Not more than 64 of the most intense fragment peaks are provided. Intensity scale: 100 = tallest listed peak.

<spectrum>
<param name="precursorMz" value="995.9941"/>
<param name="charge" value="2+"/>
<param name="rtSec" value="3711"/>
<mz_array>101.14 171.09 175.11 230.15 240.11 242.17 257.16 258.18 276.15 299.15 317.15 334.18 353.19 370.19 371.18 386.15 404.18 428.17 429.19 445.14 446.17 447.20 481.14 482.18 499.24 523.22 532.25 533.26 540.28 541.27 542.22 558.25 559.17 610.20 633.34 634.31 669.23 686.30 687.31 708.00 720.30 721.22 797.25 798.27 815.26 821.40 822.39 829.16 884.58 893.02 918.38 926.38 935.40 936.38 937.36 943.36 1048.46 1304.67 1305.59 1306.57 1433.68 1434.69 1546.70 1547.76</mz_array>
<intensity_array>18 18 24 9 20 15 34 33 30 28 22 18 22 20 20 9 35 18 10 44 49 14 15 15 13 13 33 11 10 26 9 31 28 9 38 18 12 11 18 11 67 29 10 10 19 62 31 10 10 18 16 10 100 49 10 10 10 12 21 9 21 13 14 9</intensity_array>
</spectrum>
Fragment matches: y1 = 175.11 | y2 = 276.15 | y3 = 404.18 | y4 = 532.25 | y5 = 633.34 | y6 = 720.30 | y7 = 821.40 | y8 = 935.40 | y9 = 1048.46 | y11 = 1304.67 | y12 = 1433.68 | y13 = 1546.70 | b3 = 317.15 | b4 = 445.14 | b5 = 558.25 | b6 = 687.31 | b7 = 815.26 | b8 = 943.36 | y3-H2O = 386.15 | y8-NH3 = 918.38 | b2-H2O = 171.09 | b3-H2O = 299.15 | b4-NH3 = 428.17 | b5-H2O = 540.28 | b5-NH3 = 541.27 | b6-H2O = 669.23 | b7-NH3 = 798.27 | b8-NH3 = 926.38 | y4 iso1 = 533.26 | b5-NH3 iso1 = 542.22 | y5 iso1 = 634.31 | y6 iso1 = 721.22 | y7 iso1 = 822.39 | y8 iso1 = 936.38 | y12 iso1 = 1434.69 | y13 iso1 = 1547.76
ID: STQQLQ(+0.98)QQLNTSTQQTR
Match probability: 0.45
Also possible: STQQLQQ(+0.98)QLNTSTQQTR (confidence 0.45)
Neutral mass: 1989.974 Da

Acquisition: The protein sample was treated with trypsin for digestion. Fragmented using HCD. Fragment tolerance: 0.5 m/z.